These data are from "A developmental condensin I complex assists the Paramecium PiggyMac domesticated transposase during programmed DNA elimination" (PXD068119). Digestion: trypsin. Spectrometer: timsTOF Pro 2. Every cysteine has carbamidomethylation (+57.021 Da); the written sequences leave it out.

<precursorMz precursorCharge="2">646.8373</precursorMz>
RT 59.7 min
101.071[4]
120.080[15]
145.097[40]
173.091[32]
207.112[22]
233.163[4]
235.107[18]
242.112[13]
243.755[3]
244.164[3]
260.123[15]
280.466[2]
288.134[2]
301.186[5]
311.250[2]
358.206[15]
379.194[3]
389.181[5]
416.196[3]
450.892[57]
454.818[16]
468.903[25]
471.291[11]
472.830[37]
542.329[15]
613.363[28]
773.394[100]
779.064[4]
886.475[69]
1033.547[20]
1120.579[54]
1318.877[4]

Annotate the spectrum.
244.16 -> y2 +PK; 301.19 -> y3 +G; 358.21 -> y4 +G; 471.29 -> y5 +L; 542.33 -> y6 +A; 613.36 -> y7 +A; 773.39 -> y8 +C; 886.48 -> y9 +L; 1033.55 -> y10 +F; 1120.58 -> y11 +S; 173.09 -> b2 +TA; 260.12 -> b3 +S; 242.11 -> b3-H2O; 389.18 -> b4-H2O; 145.10 -> a2; 207.11 -> int SF-CO; 235.11 -> int SF; 416.20 -> int LCAA; 120.08 -> immonium F

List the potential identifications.
TASFLCAALGGPK [99%]

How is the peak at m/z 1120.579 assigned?
m/z 1120.579: y11, the last 11 residues (SFLCAALGGPK), charge 1+.

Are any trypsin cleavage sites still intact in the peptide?
Zero.

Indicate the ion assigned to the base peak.
The ion at m/z 773.394 is y8, corresponding to the last 8 residues (CAALGGPK), charge 1+.

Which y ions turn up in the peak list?
y2, y3, y4, y5, y6, y7, y8, y9, y10 and y11.